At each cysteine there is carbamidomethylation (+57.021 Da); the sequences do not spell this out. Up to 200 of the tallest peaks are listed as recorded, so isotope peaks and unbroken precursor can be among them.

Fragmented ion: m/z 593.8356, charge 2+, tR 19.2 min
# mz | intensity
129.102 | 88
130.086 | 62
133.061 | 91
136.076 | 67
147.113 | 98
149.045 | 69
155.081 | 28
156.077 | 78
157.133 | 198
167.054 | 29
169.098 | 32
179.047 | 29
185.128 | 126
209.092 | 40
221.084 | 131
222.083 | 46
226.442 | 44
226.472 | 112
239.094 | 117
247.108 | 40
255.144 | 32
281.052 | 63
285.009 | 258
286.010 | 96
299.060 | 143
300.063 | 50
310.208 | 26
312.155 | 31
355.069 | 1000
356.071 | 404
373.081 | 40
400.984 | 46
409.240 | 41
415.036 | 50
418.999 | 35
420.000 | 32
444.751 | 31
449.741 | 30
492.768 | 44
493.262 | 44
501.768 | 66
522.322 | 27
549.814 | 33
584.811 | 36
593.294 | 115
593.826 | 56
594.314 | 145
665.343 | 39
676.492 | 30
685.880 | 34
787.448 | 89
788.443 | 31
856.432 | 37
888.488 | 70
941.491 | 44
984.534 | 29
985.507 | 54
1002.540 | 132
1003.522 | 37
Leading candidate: ALNTGAHIYVK (prob. 0.99)
Modifications: none
Chemical formula: C54H87N15O15
Calculated mass: 1185.6506 Da
Precursor mass error: +5.1 ppm
Matched intensity: 26%
Bond coverage: 7 of 10
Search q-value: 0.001
Peak annotations:
| m/z | ion |
|---|---|
| 129.102 | y_1-H2O |
| 130.086 | y_1-NH3 |
| 136.076 | Imm-Y |
| 147.113 | y_1 |
| 157.133 | a_2 |
| 185.128 | b_2 |
| 409.240 | y_3 |
| 444.751 | y_8^2+ |
| 492.768 | y_9-H2O^2+ |
| 493.262 | y_9-NH3^2+ |
| 501.768 | y_9^2+ |
| 522.322 | y_4 |
| 665.343 | b_7 |
| 787.448 | y_7 |
| 888.488 | y_8 |
| 941.491 | b_9 |
| 984.534 | y_9-H2O |
| 985.507 | y_9-NH3 |
| 1002.540 | y_9 |

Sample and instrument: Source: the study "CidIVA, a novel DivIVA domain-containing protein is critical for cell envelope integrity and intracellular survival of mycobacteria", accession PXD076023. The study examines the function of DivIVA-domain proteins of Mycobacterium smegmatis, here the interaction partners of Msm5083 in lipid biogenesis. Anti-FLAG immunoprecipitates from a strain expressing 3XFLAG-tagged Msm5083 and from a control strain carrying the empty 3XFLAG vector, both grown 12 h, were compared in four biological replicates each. FLAG immunoprecipitation from cell lysates; reduction with TCEP, alkylation with iodoacetamide, trypsin digestion 16 h at 37 °C, C18 cleanup; LC-MS/MS on Orbitrap, Proteome Discoverer results. enzyme=trypsin. Data were collected with HCD fragmentation on orbitrap.